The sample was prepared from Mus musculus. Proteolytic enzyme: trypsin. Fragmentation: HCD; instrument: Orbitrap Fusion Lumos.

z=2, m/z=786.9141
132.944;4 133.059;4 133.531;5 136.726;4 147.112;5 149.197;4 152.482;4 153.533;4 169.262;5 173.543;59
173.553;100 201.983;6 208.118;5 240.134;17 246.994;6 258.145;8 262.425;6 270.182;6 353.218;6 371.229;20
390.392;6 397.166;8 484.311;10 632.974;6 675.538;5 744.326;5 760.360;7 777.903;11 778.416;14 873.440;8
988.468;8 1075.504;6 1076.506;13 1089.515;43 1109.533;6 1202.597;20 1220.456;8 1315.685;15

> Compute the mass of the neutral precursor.
With 1.00728 as the proton mass, (m/z − 1.00728) × 2 = 1571.814 Da.

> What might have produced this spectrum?
EKLITDLQDQNQK
Match confidence: 99%

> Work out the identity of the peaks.
147.112 y1
240.134 b2-H2O
258.145 b2
353.218 b3-H2O
371.229 b3
484.311 b4
760.360 y6
777.903 prec-H2O++
873.440 y7
988.468 y8
1089.515 y9
1202.597 y10
1315.685 y11

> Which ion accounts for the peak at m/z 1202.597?
Peak at m/z 1202.597, assigned y10: the last 10 residues (ITDLQDQNQK), charge 1+.

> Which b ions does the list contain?
b2, b3 and b4.